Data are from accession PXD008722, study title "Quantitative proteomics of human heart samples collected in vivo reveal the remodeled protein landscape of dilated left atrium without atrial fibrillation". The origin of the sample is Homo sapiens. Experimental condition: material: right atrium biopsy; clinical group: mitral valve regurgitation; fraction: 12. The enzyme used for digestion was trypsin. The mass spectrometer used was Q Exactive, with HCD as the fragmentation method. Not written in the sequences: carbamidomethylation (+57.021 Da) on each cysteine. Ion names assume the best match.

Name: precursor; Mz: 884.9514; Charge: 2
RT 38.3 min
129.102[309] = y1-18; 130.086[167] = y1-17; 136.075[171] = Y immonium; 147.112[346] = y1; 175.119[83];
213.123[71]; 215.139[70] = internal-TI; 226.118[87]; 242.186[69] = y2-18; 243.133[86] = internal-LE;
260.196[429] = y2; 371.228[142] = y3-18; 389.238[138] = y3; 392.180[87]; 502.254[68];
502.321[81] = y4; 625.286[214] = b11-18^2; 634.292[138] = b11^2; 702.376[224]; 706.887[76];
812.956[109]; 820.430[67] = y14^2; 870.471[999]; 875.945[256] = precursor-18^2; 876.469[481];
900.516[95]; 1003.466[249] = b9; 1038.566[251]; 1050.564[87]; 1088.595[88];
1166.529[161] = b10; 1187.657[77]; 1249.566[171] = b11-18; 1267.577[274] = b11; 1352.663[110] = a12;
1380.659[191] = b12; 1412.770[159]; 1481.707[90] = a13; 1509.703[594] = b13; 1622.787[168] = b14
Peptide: ETTIRDTGEYTLELK
Certainty: 0.99
Other possibilities: nothing close
Elemental formula: C76H125N19O29; Calculated mass: 1767.8891 Da; Mass error: -0.5 ppm; Share of listed intensity explained: 61%; Bonds covered: 7 of 14; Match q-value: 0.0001; Protein match: Titin (TTN, Q8WZ42); Measured neutral mass: 1767.888 Da; Stretches of unproven order: T2-E9